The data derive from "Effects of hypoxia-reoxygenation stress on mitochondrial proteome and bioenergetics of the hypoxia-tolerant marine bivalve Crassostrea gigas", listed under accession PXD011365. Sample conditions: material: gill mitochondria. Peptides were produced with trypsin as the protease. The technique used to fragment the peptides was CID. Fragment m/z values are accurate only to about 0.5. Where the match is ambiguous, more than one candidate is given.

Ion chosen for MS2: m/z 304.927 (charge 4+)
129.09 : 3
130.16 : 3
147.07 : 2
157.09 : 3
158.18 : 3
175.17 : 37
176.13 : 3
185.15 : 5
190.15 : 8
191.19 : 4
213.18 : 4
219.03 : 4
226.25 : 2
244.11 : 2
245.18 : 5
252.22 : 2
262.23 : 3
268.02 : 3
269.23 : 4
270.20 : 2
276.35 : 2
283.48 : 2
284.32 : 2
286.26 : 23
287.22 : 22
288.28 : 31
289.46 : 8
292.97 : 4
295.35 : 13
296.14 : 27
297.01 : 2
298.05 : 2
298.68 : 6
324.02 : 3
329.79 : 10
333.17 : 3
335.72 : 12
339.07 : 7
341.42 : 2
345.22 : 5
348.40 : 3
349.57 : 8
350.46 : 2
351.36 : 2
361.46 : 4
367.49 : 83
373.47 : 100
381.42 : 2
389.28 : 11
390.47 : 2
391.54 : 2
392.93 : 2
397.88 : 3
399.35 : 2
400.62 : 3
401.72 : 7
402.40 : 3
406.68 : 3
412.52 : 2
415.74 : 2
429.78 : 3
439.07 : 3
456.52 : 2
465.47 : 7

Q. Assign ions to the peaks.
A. 175.17 [y1], 213.18 [b2], 288.28 [y2], 335.72 [y8³⁺], 373.47 [y9³⁺]

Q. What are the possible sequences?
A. VLKDKESELR
Reliability: near certain, 99%

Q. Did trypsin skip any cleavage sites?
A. The number of missed sites is 2: after K3 and K5.

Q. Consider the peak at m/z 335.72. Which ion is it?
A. The ion observed at m/z 335.72 is y8³⁺. It represents the last 8 residues (KDKESELR), charge 3+.